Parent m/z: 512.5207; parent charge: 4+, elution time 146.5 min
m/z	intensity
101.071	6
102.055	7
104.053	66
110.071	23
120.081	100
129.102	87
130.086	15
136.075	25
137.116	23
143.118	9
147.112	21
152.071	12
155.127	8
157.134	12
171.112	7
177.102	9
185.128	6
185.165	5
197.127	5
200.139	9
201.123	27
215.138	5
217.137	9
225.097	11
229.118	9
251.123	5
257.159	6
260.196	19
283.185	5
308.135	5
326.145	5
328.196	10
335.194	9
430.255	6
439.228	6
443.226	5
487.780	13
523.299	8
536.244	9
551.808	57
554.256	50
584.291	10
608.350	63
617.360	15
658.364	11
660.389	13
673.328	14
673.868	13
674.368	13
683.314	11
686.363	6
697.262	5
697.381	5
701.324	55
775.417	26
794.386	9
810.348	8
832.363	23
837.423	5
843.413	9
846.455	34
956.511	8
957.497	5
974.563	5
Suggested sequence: HSTLDFMLGAKADGETILK (confidence 0.99)
Theoretical neutral mass: 2046.0456 Da
Error: +4.0 ppm
Bonds covered: 14 of 18
Taxon: Homo sapiens
Order not fixed by the main ion series: H1-S2, G14-I17
Interpreted peaks: imm E 102.055 | imm M 104.053 | imm H 110.071 | imm F 120.081 | y1-18 129.102 | y1-17 130.086 | internal LG-28 143.118 | y1 147.112 | internal LG 171.112 | internal TL-18 197.127 | internal AK 200.139 | internal LD-28 201.123 | internal TL 215.138 | b2 225.097 | internal LD 229.118 | internal GAK 257.159 | y2 260.196 | b3-18 308.135 | b3 326.145 | internal GAKA 328.196 | b4 439.228 | y9(2+) 487.780 | y10(2+) 523.299 | b5-18 536.244 | y11(2+) 551.808 | b5 554.256 | y12(2+) 608.350 | y6 660.389 | a6 673.328 | y13(2+) 673.868 | y13(2+) iso1 674.368 | b6-18 683.314 | b6 701.324 | y7 775.417 | b7 832.363 | y8 846.455

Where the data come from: The sample was taken from Homo sapiens. The digest was prepared with trypsin. Fragmentation: HCD.